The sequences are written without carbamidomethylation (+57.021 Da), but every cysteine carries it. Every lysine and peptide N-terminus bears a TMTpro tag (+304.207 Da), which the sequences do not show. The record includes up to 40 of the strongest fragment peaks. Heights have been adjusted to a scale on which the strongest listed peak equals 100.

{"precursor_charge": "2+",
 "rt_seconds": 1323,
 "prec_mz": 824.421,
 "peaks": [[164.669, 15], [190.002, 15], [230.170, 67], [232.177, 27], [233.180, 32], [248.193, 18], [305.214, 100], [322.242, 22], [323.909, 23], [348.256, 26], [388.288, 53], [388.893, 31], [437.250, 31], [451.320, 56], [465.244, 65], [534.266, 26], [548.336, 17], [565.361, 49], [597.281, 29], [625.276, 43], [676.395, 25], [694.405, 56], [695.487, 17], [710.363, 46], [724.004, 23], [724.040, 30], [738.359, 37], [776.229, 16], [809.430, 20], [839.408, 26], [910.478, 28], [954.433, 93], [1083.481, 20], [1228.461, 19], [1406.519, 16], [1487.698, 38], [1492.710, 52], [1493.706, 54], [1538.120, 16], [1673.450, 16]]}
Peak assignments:
  451.320 y1
  565.361 y2
  694.405 y3
  809.430 y4
  910.478 y5
  465.244 b1
  625.276 b2
  738.359 b3
  839.408 b4
  954.433 b5
  1083.481 b6
  548.336 y2-NH3
  676.395 y3-H2O
  437.250 a1
  597.281 a2
  710.363 a3
  305.214 intact tag
Candidate sequences:
- CCLTDENK [99%]
Chemical formula: C55[13C]14H116N14[15N]4O23S2
Calculated mass: 1646.8253 Da
Bond coverage: 7 of 7
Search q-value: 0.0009

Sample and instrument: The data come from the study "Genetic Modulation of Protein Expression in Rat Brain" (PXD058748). Sample organism: Rattus norvegicus. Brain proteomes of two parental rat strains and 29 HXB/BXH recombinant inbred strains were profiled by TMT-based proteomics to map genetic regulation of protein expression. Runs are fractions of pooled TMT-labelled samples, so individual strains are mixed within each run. Experimental condition: material: whole brain. The protease used was trypsin. Fragmentation was carried out by HCD, with Orbitrap Fusion as the instrument.